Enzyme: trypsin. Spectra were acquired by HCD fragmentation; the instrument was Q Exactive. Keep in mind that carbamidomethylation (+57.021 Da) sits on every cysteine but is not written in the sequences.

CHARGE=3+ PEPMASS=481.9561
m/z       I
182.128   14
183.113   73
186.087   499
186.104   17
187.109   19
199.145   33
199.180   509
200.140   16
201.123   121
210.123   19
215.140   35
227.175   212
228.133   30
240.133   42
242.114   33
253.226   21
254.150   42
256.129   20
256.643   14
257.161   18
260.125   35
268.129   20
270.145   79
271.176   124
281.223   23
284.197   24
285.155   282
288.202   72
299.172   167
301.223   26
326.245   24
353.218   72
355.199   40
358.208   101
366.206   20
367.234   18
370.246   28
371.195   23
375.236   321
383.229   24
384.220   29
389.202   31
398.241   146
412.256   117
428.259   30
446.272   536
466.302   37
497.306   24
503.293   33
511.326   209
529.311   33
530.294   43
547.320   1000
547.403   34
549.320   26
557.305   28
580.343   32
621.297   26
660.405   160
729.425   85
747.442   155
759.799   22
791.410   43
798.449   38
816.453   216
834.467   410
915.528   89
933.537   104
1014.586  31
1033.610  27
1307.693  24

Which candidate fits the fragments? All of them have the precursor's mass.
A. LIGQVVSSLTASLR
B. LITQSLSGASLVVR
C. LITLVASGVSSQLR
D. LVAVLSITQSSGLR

Choose A, LIGQVVSSLTASLR.

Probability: 99%
Identified fragments: [(288.202, "y2"), (375.236, "y3"), (446.272, "y4"), (547.320, "y5"), (660.405, "y6"), (747.442, "y7"), (834.467, "y8"), (933.537, "y9"), (227.175, "b2"), (284.197, "b3"), (412.256, "b4"), (511.326, "b5"), (271.176, "y2-NH3"), (358.208, "y3-NH3"), (428.259, "y4-H2O"), (529.311, "y5-H2O"), (530.294, "y5-NH3"), (729.425, "y7-H2O"), (816.453, "y8-H2O"), (915.528, "y9-H2O"), (1014.586, "y10-H2O"), (199.180, "a2"), (183.113, "SL-H2O internal"), (186.087, "GQ internal"), (187.109, "VS internal"), (199.145, "VV internal"), (200.140, "QV-CO internal"), (201.123, "SL internal"), (215.140, "LT internal"), (228.133, "QV internal"), (242.114, "TAS-H2O internal"), (260.125, "TAS internal"), (285.155, "GQV internal"), (299.172, "IGQ internal"), (389.202, "SSLT internal"), (398.241, "IGQV internal")]